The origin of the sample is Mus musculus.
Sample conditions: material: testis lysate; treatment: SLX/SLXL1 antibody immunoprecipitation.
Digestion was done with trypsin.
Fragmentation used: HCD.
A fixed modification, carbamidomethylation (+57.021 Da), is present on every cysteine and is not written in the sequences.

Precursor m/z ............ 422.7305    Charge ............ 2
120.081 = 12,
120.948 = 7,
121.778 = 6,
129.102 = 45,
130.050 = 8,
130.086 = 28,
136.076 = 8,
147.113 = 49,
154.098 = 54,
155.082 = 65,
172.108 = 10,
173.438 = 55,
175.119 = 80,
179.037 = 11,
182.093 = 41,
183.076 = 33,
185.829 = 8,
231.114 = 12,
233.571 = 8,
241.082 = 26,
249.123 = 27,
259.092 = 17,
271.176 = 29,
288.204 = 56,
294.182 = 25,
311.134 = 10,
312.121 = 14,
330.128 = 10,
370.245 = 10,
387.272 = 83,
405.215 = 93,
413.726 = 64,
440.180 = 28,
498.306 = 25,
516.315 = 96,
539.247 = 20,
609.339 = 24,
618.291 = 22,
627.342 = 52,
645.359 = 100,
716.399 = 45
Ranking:
* QAEEVIR: 0.99
Theoretical neutral mass: 843.4450 Da
Precursor error: +1.7 ppm
Share of listed intensity explained: 60%
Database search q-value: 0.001
What each peak is: 645.36 = y5, 516.32 = y4, 387.27 = y3, 175.12 = y1, 413.73 = precursor-H2O++, 288.20 = y2, 627.34 = y5-H2O, 716.40 = y6, 182.09 = b2-H2O, 183.08 = b2-NH3, 271.18 = y2-NH3, 440.18 = b4-H2O, 241.08 = int(EE-H2O), 498.31 = y4-H2O, 539.25 = b5-H2O, 259.09 = int(EE), 312.12 = b3-NH3, 311.13 = b3-H2O, 370.25 = y3-NH3, 330.13 = int(AEE), 172.11 = a2